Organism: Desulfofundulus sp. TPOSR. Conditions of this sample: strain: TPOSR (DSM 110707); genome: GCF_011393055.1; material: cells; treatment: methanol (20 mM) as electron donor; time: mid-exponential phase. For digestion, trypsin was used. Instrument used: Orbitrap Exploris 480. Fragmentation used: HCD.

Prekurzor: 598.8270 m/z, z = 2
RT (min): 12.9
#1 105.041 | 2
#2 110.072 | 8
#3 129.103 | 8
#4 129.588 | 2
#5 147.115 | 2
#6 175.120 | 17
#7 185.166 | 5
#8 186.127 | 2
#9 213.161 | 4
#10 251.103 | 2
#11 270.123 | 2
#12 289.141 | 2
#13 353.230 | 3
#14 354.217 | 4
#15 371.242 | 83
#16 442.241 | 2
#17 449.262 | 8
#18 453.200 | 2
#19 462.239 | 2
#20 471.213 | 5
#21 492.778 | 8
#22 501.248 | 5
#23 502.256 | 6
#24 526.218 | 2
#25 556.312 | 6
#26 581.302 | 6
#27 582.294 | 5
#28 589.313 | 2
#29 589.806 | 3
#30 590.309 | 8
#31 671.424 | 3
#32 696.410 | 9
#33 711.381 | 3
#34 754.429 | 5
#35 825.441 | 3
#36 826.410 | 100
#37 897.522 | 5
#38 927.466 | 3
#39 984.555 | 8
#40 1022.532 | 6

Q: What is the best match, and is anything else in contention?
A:
1. GGTREPLDPVR: secure

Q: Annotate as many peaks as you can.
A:
- 175.120: y(1)
- 371.242: y(3)
- 696.410: y(6)
- 501.248: b(5)
- 711.381: b(7)
- 826.410: b(8)
- 462.239: b(9)++
- 1022.532: b(10)
- 353.230: y(3)-H2O
- 354.217: y(3)-NH3
- 590.309: p-NH3++

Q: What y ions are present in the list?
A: y1, y3 and y6.